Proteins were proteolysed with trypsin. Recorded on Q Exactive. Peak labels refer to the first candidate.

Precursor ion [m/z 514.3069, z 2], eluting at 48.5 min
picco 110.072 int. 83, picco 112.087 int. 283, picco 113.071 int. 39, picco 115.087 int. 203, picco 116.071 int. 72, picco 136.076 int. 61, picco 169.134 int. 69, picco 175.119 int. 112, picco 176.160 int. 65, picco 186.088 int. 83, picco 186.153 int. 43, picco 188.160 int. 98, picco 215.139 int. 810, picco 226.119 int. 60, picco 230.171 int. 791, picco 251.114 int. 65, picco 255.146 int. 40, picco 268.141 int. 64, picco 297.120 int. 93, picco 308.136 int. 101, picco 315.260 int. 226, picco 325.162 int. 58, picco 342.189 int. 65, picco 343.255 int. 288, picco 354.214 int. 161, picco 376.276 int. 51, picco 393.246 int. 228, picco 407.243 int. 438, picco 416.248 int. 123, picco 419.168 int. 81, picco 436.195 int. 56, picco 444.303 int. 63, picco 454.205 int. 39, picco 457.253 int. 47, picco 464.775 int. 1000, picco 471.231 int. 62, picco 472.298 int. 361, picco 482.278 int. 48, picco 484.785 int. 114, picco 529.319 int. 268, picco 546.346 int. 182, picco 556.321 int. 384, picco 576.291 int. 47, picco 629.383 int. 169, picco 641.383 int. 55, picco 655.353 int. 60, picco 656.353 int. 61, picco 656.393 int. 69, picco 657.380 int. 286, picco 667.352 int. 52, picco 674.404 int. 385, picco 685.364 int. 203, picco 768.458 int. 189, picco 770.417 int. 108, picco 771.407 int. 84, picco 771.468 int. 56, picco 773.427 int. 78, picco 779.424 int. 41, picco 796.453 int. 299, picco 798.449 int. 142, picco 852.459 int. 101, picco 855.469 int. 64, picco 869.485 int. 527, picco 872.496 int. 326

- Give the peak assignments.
  - 112.087: R-17 immonium
- 215.139: y2
- 230.171: intact tag
- 315.260: a1
- 342.189: GQR internal
- 343.255: b1
- 354.214: y3-17
- 407.243: b5^2
- 444.303: a2
- 471.231: EGQR internal
- 472.298: b2
- 482.278: y4-17
- 529.319: b3
- 556.321: y5
- 629.383: a4
- 657.380: b4
- 667.352: y6-18
- 685.364: y6
- 796.453: b5-17

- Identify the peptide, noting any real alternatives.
  (tmt)-IEGQRPV
Confidence: highly likely
Close rivals: -